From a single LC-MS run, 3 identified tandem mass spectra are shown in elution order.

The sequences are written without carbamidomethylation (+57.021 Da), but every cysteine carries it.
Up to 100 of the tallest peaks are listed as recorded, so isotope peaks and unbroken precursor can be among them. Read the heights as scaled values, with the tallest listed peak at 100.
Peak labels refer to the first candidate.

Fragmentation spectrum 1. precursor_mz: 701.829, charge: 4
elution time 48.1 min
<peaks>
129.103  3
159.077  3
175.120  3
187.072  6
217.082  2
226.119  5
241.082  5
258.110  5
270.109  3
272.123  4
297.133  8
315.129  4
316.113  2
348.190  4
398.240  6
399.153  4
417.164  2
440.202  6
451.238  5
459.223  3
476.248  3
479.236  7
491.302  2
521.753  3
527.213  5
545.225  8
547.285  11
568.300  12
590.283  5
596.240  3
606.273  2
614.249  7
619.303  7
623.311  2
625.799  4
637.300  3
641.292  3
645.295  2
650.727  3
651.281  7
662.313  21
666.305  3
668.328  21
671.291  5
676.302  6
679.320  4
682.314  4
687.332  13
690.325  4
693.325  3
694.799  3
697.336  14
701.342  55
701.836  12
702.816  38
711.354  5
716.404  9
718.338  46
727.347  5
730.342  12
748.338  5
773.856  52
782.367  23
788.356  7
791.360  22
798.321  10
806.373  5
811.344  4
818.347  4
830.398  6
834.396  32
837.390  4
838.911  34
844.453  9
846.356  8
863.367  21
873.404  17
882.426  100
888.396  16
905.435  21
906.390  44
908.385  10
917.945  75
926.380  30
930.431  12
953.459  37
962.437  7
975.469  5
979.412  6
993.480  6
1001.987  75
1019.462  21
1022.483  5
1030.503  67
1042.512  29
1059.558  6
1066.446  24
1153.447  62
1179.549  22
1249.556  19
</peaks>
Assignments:
- 175.120: y1
- 568.300: y5
- 697.336: y6
- 834.396: y7
- 905.435: y8
- 1042.512: y9
- 521.753: y9 2+
- 1179.549: y10
- 590.283: y10 2+
- 625.799: y11 2+
- 718.338: y13 2+
- 479.236: y13 3+
- 782.367: y14 2+
- 838.911: y15 2+
- 882.426: y16 2+
- 917.945: y17 2+
- 953.459: y18 2+
- 1001.987: y19 2+
- 668.328: y19 3+
- 1030.503: y20 2+
- 687.332: y20 3+
- 873.404: y26 3+
- 187.072: b2
- 258.110: b3
- 679.320: y6-H2O
- 888.396: y8-NH3
- 773.856: y14-NH3 2+
- 830.398: y15-NH3 2+
- 993.480: y19-NH3 2+
- 159.077: a2
- 217.082: internal SE
- 226.119: internal AGP
- 272.123: internal EAA
- 417.164: internal EASE
Best candidate: GEASEEAAGPAASLQGQAHHAHEGAQHR - very high
Cleavages seen: 18 of 27
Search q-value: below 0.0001
From protein: MIF4G domain-containing protein (BN1205_016290, B9Q5H6)
Stretches of unproven order: G1-E2, S4-A8, G16-Q17, G24-H27

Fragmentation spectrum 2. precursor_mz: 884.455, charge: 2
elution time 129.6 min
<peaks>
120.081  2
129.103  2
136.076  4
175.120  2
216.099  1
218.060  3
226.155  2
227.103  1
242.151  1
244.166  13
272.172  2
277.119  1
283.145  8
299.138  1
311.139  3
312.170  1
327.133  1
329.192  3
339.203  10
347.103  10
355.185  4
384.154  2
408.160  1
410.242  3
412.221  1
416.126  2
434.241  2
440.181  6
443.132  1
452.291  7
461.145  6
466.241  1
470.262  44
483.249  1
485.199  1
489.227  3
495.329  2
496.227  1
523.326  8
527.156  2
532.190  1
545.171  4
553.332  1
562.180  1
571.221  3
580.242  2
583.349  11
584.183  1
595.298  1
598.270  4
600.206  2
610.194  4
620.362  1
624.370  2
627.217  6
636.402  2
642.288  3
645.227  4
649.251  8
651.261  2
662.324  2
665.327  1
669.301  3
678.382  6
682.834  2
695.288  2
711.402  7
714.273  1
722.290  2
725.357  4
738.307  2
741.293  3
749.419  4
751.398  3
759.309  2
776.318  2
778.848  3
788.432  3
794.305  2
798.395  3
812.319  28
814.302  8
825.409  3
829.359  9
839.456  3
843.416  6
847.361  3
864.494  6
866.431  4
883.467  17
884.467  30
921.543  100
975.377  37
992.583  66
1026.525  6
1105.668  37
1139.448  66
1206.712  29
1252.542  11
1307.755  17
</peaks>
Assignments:
- 244.166: y2
- 470.262: y4
- 583.349: y5
- 711.402: y6
- 921.543: y8
- 992.583: y9
- 1105.668: y10
- 553.332: y10 2+
- 1206.712: y11
- 1307.755: y12
- 218.060: b2
- 347.103: b3
- 461.145: b4
- 776.318: b7
- 847.361: b8
- 129.103: y1-H2O
- 226.155: y2-H2O
- 443.132: b4-H2O
- 545.171: b5-NH3
- 645.227: b6-H2O
- 759.309: b7-NH3
- 829.359: b8-H2O
- 216.099: internal NT
- 227.103: internal PE
- 242.151: internal LQ
- 339.203: internal PLQ
- 410.242: internal APLQ
- 452.291: internal PLQI
- 678.382: internal PLQIPE
Best candidate: CGENTTLAPLQIPEPK - very high
Cleavages seen: 11 of 15
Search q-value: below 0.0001
Stretches of unproven order: C1-G2, P9-L10, P13-E14, P15-K16

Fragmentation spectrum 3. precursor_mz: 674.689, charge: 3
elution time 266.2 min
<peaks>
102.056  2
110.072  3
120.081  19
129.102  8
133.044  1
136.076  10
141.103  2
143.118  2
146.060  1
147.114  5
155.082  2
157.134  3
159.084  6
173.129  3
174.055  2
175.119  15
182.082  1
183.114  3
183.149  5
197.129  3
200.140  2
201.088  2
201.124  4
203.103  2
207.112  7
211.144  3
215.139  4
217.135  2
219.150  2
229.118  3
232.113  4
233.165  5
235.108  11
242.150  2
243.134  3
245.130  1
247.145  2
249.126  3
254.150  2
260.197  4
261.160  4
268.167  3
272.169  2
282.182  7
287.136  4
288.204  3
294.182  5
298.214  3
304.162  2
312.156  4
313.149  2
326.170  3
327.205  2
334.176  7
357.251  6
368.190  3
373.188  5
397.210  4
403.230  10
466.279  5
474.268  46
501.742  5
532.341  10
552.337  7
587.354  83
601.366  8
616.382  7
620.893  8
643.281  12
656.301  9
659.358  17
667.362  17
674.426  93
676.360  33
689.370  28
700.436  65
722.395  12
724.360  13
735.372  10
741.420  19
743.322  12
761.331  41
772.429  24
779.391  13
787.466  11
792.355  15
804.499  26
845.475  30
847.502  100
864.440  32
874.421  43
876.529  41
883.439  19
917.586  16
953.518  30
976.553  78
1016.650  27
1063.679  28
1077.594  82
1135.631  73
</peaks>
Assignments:
- 175.119: y1
- 304.162: y2
- 403.230: y3
- 474.268: y4
- 587.354: y5
- 294.182: y5 2+
- 700.436: y6
- 847.502: y7
- 976.553: y8
- 1077.594: y9
- 761.331: b7
- 874.421: b8
- 287.136: y2-NH3
- 743.322: b7-H2O
- 201.124: internal VE-CO
- 215.139: internal EL-CO
- 229.118: internal VE
- 233.165: internal FL-CO
- 243.134: internal EL
- 261.160: internal FL
- 298.214: internal LLA
- 102.056: imm. E
- 120.081: imm. F
Best candidate: TGKDETELATEFLLAVER - very high
Cleavages seen: 11 of 17
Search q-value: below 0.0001
Stretches of unproven order: T1-E7

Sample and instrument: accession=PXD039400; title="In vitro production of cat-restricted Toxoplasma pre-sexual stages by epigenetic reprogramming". Species listed for the study: Homo sapiens and Toxoplasma gondii RH. The study tests whether the transcription factors AP2XII-1 and AP2XI-2 repress merozoite genes in Toxoplasma tachyzoites. Human fibroblasts were infected with an RH strain in which both factors carry auxin-inducible degrons. The cells were treated with indole-3-acetic acid for 24, 32 or 48 h or mock-treated, and whole-proteome changes were measured in three biological replicates per condition. Sample details: strain: RH AP2XII-1 mAID / AP2XI-2 mAID; material: infected human foreskin fibroblast cells; genotype: AP2XII-1 and AP2XI-2 conditional double knockdown (auxin-inducible degron); treatment: indole-3-acetic acid (AP2 depletion); time: 48 h; medium: DMEM with 10% fetal bovine serum. Protein digestion was performed with trypsin. The measurements were made on Q Exactive HF.